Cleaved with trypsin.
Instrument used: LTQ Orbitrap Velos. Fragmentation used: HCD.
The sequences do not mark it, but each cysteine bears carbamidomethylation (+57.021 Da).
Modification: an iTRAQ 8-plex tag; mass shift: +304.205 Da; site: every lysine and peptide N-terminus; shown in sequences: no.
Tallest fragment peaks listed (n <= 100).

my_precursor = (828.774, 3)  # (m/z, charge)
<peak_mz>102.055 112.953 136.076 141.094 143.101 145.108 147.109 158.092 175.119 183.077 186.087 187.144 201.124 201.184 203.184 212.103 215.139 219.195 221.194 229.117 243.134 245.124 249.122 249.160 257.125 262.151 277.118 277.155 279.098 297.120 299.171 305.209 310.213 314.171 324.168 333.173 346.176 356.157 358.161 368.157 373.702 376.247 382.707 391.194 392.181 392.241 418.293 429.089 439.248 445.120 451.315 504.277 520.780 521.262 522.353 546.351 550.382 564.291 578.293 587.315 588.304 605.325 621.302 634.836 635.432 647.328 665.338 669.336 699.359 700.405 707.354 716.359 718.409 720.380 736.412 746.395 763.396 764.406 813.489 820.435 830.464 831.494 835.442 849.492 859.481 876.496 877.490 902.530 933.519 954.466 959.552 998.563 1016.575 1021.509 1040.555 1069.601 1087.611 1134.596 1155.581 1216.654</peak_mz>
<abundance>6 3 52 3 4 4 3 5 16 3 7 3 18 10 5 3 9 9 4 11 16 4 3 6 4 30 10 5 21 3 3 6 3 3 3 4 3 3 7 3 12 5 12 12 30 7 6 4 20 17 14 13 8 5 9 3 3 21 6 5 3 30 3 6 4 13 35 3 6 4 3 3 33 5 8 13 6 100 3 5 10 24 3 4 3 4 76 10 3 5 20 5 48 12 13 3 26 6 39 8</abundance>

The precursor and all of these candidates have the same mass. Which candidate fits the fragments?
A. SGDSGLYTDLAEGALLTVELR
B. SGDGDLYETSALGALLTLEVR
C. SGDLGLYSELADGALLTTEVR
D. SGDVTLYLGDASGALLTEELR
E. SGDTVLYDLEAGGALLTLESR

SGDTVLYDLEAGGALLTLESR, labeled E. How many b and y ions does each candidate match? 4 for A, 4 for B, 9 for C, 8 for D and 19 for E.

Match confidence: 99%
Fragment assignments: 175.119 y1, 262.151 y2, 391.194 y3, 504.277 y4, 605.325 y5, 718.409 y6, 831.494 y7, 902.530 y8, 959.552 y9, 1016.575 y10, 1087.611 y11, 1216.654 y12, 392.241 b1, 564.291 b3, 665.338 b4, 764.406 b5, 877.490 b6, 1040.555 b7, 1155.581 b8, 158.092 y1-17, 245.124 y2-17, 587.315 y5-18, 588.304 y5-17, 700.405 y6-18, 813.489 y7-18, 998.563 y10-18, 1069.601 y11-18, 647.328 b4-18, 746.395 b5-18, 859.481 b6-18, 736.412 a5, 849.492 a6, 186.087 internal AGG, 187.144 internal LT-28, 201.124 internal TV, 215.139 internal LT, 229.117 internal DL, 243.134 internal LE, 249.160 internal LY-28, 257.125 internal AGGA, 277.155 internal LY, 279.098 internal YD, 299.171 internal GGAL, 314.171 internal LEA, 358.161 internal DLE, 392.181 internal LYD, 102.055 immonium E, 136.076 immonium Y, 305.209 tag ion